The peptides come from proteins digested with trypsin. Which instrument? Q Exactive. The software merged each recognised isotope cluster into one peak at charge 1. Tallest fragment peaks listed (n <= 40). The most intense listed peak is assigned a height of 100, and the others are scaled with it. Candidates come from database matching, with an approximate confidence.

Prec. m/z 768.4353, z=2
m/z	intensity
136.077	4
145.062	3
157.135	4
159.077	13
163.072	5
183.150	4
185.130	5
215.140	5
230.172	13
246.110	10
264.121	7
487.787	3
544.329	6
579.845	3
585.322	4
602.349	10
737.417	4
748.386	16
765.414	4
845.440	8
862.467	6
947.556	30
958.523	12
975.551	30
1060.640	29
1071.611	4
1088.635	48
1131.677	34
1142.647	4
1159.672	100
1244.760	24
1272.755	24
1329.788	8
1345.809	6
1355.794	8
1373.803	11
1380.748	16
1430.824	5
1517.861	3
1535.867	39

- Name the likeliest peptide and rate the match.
  [+229.1629]-SERYPIIAITGS (0.99)

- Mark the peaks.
  y2 = 163.072 | y3 = 264.121 | b3 = 602.349 | b4 = 765.414 | b5 = 862.467 | b6 = 975.551 | b7 = 1088.635 | b8 = 1159.672 | b9 = 1272.755 | b10 = 1373.803 | b11 = 1430.824 | y2-H2O = 145.062 | y3-H2O = 246.110 | b3-NH3 = 585.322 | b4-NH3 = 748.386 | b5-NH3 = 845.440 | b6-NH3 = 958.523 | b7-NH3 = 1071.611 | b8-NH3 = 1142.647 | b10-H2O = 1355.794 | a4 = 737.417 | a6 = 947.556 | a7 = 1060.640 | a8 = 1131.677 | a9 = 1244.760 | a10 = 1345.809 | p = 1535.867 | internal IA-CO = 157.135 | internal TG = 159.077 | internal IA = 185.130 | internal IT = 215.140 | imm Y = 136.077 | intact tag = 230.172

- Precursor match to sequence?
  Expected m/z 768.4352; deviation +0.2 ppm.

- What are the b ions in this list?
  b3, b4, b5, b6, b7, b8, b9, b10 and b11.

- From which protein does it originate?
  Phosphoribulokinase, plasmid (cfxP, P19924), residues 2 to 13.

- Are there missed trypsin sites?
  1 skipped, after R3.